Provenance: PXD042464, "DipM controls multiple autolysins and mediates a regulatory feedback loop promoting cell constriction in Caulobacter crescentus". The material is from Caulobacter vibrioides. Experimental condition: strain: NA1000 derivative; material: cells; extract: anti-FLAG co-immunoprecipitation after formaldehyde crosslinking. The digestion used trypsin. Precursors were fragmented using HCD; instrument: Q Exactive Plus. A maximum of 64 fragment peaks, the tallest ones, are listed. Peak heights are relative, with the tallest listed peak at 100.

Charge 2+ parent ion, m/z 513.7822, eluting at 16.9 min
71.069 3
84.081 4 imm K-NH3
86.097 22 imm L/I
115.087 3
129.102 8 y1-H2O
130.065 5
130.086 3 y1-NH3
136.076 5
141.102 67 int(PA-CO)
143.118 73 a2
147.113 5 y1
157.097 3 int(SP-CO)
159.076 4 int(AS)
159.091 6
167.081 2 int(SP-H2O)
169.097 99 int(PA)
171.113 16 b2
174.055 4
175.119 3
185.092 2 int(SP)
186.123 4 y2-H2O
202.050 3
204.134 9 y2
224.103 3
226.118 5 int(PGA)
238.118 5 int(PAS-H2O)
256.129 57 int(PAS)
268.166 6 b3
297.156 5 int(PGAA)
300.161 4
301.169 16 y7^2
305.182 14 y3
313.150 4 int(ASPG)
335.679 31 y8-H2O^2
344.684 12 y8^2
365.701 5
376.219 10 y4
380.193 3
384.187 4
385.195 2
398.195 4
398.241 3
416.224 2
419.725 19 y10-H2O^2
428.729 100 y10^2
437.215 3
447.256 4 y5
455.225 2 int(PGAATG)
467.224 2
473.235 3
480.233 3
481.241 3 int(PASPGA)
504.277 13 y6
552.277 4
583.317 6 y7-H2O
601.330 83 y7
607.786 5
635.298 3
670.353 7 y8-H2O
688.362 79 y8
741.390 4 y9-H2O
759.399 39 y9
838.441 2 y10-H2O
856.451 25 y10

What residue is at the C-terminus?
K (lysine).

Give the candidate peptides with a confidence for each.
1. GLPASPGAATGK [99%]

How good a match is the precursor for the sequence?
The deviation from the calculated m/z of 513.7826 is -0.7 ppm.

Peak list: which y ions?
y1, y2, y3, y4, y5, y6, y7, y8, y9 and y10.

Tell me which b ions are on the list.
b2 and b3.

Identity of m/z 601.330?
m/z 601.330 is y7: the last 7 residues (PGAATGK), charge 1+.